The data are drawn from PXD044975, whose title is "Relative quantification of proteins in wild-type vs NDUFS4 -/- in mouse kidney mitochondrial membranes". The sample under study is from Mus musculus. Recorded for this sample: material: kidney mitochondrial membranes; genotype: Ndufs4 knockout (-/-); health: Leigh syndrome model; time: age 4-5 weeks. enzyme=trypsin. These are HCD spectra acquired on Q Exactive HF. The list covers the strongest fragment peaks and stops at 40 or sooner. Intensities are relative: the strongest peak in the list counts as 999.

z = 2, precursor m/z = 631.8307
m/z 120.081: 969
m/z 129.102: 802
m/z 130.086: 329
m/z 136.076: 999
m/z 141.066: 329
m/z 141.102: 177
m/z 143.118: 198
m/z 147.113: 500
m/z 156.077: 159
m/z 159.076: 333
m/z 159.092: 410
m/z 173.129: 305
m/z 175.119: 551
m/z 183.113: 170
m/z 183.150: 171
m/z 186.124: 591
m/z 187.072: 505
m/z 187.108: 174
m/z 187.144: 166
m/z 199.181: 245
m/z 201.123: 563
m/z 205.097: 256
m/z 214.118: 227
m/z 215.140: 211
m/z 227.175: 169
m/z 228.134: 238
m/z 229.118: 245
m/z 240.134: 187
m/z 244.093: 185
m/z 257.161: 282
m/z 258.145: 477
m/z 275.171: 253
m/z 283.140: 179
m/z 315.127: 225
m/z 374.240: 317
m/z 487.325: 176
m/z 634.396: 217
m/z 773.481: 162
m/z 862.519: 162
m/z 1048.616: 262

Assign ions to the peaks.
147.113 = y1 | 275.171 = y2 | 374.240 = y3 | 487.325 = y4 | 634.396 = y5 | 187.072 = b2 | 315.127 = b3 | 129.102 = y1-H2O | 130.086 = y1-NH3 | 257.161 = y2-H2O | 258.145 = y2-NH3 | 159.076 = a2 | 120.081 = imm(F) | 159.092 = imm(W)

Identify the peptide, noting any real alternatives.
ADQWQFLVQK, almost certain